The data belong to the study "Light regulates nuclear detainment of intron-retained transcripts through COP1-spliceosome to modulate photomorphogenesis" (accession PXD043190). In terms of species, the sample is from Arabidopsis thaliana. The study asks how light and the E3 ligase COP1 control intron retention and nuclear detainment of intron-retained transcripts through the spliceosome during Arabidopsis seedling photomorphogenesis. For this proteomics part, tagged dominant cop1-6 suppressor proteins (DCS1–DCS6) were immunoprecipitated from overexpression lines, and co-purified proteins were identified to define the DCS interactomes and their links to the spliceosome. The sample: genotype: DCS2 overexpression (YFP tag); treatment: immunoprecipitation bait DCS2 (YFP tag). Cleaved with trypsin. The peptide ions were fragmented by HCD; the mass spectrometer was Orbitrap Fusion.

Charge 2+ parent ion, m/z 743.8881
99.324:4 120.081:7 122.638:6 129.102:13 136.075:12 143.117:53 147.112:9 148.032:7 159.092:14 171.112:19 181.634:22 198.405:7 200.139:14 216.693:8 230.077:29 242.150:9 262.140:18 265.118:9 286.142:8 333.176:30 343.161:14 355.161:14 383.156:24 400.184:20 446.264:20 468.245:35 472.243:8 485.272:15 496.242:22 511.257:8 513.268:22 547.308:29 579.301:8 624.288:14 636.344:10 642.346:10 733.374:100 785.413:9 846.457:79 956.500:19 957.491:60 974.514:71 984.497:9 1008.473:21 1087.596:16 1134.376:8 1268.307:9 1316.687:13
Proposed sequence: GIDNIQIGETIADK
Posterior probability: 99%
Modified residues: none | Monoisotopic mass: 1485.7675 Da | Share of listed intensity explained: 72% | Cleavages seen: 11 of 13 | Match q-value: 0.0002 | Termini: one end was not made by the enzyme | Residues the ladder does not order: G1-I2, G8-E9
Fragment ions:
129.102 → y1-H2O
143.117 → a2
147.112 → y1
171.112 → b2
230.077 → DN internal
242.150 → IQ internal
262.140 → y2
286.142 → b3
333.176 → y3
343.161 → IDN internal
383.156 → b4-NH3
400.184 → b4
446.264 → y4
485.272 → a5
496.242 → b5-NH3
513.268 → b5
547.308 → y5
733.374 → y7
846.457 → y8
956.500 → y9-H2O
957.491 → y9-NH3
974.514 → y9
1087.596 → y10
1316.687 → y12